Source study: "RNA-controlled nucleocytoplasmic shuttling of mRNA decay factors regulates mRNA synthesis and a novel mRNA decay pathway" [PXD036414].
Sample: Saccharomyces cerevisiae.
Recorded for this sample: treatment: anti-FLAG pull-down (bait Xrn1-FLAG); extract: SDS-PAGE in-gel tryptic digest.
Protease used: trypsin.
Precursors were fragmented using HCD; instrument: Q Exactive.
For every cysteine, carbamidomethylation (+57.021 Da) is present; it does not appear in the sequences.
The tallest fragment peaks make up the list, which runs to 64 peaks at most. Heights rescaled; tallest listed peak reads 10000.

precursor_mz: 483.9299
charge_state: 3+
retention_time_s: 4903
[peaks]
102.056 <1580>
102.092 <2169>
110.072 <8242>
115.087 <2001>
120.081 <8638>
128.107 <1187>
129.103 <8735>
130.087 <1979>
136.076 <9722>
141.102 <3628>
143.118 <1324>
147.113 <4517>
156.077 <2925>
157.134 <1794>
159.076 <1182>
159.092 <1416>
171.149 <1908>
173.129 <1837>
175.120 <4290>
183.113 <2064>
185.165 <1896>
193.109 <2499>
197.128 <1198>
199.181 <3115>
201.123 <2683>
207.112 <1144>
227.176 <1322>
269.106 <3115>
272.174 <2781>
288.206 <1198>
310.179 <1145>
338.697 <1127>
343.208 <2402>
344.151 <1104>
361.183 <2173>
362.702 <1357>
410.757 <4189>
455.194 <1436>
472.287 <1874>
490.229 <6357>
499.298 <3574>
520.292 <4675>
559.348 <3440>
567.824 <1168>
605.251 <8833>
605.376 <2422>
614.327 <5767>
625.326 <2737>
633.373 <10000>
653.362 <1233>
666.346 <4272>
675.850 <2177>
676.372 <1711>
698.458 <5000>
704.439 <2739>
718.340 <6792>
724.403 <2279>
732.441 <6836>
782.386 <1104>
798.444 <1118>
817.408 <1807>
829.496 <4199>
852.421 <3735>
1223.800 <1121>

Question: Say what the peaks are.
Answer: 175.120 [y(1) +R]; 361.183 [y(3) +AD]; 490.229 [y(4) +E]; 605.251 [y(5) +D]; 718.340 [y(6) +L]; 817.408 [y(7) +V]; 520.292 [b(4)]; 633.373 [b(5) +L]; 732.441 [b(6) +V]; 605.376 [a(5)]; 102.056 [imm(E)]; 136.076 [imm(Y)]

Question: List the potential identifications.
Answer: RVTYLVLDEADR [very high, 99%]

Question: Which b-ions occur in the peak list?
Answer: b4, b5 and b6.

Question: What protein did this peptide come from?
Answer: ATP-dependent RNA helicase DBP2 (DBP2, P24783), residues 260 to 271.

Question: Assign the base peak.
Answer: The ion b(5) gives the peak at m/z 633.373; it corresponds to the first 5 residues (RVTYL), charge 1+.

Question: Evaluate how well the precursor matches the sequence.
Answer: That is an error of +3.8 ppm, since the calculated m/z is 483.9281.